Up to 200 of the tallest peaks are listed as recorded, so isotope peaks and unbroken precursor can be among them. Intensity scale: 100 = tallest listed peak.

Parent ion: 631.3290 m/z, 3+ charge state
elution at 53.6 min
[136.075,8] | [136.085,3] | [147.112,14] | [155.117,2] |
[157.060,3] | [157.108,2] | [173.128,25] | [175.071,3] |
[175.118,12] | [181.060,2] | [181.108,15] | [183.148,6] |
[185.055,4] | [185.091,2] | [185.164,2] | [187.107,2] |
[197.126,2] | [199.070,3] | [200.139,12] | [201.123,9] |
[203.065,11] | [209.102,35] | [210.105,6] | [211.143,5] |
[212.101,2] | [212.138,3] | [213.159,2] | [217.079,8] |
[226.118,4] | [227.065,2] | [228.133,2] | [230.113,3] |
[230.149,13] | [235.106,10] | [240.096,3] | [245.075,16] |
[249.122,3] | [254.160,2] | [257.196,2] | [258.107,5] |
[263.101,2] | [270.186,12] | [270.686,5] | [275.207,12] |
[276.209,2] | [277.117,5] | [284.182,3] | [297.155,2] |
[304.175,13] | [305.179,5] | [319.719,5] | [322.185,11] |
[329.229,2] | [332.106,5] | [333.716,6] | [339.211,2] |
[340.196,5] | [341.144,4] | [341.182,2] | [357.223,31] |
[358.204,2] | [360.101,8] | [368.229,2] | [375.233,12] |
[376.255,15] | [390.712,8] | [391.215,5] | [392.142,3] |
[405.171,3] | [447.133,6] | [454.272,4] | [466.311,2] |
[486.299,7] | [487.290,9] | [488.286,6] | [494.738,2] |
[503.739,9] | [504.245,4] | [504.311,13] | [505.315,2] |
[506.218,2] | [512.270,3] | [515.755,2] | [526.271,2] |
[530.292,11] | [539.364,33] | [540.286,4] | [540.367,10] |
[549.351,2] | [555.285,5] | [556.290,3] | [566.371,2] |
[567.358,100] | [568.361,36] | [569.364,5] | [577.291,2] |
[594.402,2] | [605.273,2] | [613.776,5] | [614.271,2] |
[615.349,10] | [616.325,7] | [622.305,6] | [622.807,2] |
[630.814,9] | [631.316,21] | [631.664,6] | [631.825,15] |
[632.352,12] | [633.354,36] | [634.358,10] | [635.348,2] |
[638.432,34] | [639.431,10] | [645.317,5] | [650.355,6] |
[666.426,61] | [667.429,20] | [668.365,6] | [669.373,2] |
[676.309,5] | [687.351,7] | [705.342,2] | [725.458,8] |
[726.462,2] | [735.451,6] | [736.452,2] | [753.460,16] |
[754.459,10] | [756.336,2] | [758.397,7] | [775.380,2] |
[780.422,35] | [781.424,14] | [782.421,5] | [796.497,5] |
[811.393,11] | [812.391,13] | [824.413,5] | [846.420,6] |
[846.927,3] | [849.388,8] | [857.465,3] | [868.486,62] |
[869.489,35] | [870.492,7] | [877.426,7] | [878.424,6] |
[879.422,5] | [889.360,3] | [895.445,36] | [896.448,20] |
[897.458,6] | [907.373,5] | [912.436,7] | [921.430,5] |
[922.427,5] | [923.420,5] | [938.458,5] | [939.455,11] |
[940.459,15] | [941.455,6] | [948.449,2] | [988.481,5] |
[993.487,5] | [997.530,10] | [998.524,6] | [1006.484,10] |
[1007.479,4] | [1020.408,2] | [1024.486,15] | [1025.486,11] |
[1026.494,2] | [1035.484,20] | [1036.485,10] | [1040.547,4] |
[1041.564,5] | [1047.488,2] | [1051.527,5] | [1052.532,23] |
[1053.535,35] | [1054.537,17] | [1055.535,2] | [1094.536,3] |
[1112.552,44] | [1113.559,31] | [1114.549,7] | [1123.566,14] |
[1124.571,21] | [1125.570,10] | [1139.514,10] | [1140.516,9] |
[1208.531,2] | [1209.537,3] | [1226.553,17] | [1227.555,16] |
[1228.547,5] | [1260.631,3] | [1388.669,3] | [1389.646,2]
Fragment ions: 567.358 b5, 868.486 b8, 666.426 b6, 1112.552 b10, 568.361 b5 M+1, 895.445 y7, 633.354 y5, 869.489 b8 M+1, 780.422 y6, 638.432 a6, 539.364 a5, 1113.559 b10 M+1, 357.223 b3, 173.128 a2, 667.429 b6 M+1, 896.448 y7 M+1, 1226.553 y10, 245.075 int. DE, 753.460 b7, 1227.555 y10 M+1, 376.255 y3, 1024.486 y8, 147.112 y1, 781.424 y6 M+1, 504.311 y4, 230.149 int. TK, 275.207 y2, 1025.486 y8 M+1, 203.065 int. SD, 1139.514 y9, 540.367 a5 M+1, 615.349 y5-H2O, 639.431 a6 M+1, 634.358 y5 M+1, 1006.484 y8-H2O, 754.459 b7 M+1, 997.530 b9, 235.106 int. DF-CO, 487.290 y4-NH3, 1140.516 y9 M+1, 201.123 b2, 503.739 y8-H2O²⁺, 217.079 int. DE-CO, 390.712 y6²⁺, 360.101 int. DED, 725.458 a7, 486.299 y4-H2O, 870.492 b8 M+2, 616.325 y5-NH3, 877.426 y7-H2O, 183.148 int. PL-CO, 333.716 b6²⁺, 897.458 y7 M+2, 735.451 b7-H2O, 447.133 int. SDED, 846.420 y14²⁺, 878.424 y7-H2O M+1, 277.117 int. FE, 569.364 b5 M+2, 211.143 int. PL, 258.107 int. EQ, 782.421 y6 M+2, 879.422 y7-H2O M+2, 391.215 y6²⁺ M+1, 613.776 y10²⁺, 332.106 int. SDE, 340.196 b3-NH3, 1007.479 y8-H2O M+1, 454.272 b4, 185.055 int. SD-H2O, 504.245 y8-H2O²⁺ M+1, 240.096 int. EQ-H2O, 512.270 int. PLVSD, 249.122 int. FE-CO, 175.071 int. SD-CO, 846.927 y14²⁺ M+1, 1209.537 y10-H2O M+1, 392.142 int. EDF, 212.138 int. TK-H2O, 1094.536 b10-H2O, 405.171 int. FEQ, 284.182 b5²⁺, 1388.669 b12, 230.113 int. QT, 505.315 y4 M+1, 257.196 y2-H2O, 185.164 int. LV-CO, 213.159 int. LV, 1208.531 y10-H2O, 368.229 b7-H2O²⁺, 339.211 b3-H2O, 466.311 int. VRPL, 358.204 int. QTK, 506.218 int. FEQT, 1026.494 y8 M+2, 726.462 a7 M+1, 736.452 b7-H2O M+1, 212.101 int. QT-H2O, 227.065 int. DE-H2O, 187.107 int. VS, 263.101 int. DF, 254.160 int. RP, 329.229 a3, 549.351 b5-H2O, 276.209 y2 M+1
Candidate: TVRPLVSDEDFEQTKK (prob. 99%)
Chemical formula: C82H134N22O29 | Precursor error: -1.9 ppm | Intensity explained: 65% | Bonds covered: 14 of 15 | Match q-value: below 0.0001 | Source protein: NADH dehydrogenase [ubiquinone] iron-sulfur protein 4, mitochondrial (MEDL_4373, A0A8S3Q3B8) | Neutral mass: 1890.965 Da
Likely also present: HAIQSFSDSLR/2 at m/z 630.82, with 175.118 y1, 209.102 b2, 322.185 b3, 375.233 y3, 577.291 y5, 811.393 y7, 939.455 y8, 1052.532 y9, 1123.566 y10

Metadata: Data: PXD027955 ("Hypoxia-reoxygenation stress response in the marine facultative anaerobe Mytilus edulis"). Organism: Mytilus edulis. Sample conditions: material: digestive gland mitochondria; extract: phosphoprotein enrichment; treatment: hypoxia-reoxygenation (10 min anoxia, 15 min reoxygenation). The sample was digested using trypsin. MS/MS acquired on Q Exactive.